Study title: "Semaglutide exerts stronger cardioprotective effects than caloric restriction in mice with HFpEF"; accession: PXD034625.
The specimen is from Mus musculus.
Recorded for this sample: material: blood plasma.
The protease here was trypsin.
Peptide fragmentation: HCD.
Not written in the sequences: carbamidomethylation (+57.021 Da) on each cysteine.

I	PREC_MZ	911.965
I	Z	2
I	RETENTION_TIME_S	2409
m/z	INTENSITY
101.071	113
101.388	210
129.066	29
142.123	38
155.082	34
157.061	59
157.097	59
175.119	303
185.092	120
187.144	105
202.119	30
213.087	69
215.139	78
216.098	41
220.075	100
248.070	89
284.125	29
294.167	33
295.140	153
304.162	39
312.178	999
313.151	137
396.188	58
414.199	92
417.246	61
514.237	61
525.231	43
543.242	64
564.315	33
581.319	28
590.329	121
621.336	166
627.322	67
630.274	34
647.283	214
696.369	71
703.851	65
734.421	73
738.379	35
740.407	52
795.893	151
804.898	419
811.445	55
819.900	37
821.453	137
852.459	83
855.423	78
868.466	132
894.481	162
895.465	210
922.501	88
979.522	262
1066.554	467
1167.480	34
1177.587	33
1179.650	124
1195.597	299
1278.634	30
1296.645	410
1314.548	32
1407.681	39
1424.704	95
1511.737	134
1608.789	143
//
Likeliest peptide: ITPSQTESGTSLGFLER, probability 0.99
Modified residues: none; Elemental formula: C78H127N21O29; Calculated monoisotopic mass: 1821.9109 Da; From protein: Protein HEG homolog 1 (Heg1, E9Q7X6); Residues: 196-212; Taxon: Mus musculus; Observed mass: 1821.915 Da; Stretches of unproven order: none
Fragment assignments:
101.071  Q immonium
157.097  internal PS-CO
175.119  y1
185.092  internal PS
187.144  a2
215.139  b2
216.098  internal SQ
295.140  internal PSQ-H2O
304.162  y2
313.151  internal PSQ
414.199  internal TPSQ
417.246  y3
543.242  internal PSQTE
564.315  y4
621.336  y5
630.274  internal PSQTES
703.851  y13-H2O^2
734.421  y6
795.893  y15-H2O^2
804.898  y15^2
821.453  y7
855.423  y16^2
922.501  y8
979.522  y9
1066.554  y10
1177.587  y11-H2O
1195.597  y11
1278.634  y12-H2O
1296.645  y12
1407.681  y13-NH3
1424.704  y13
1511.737  y14
1608.789  y15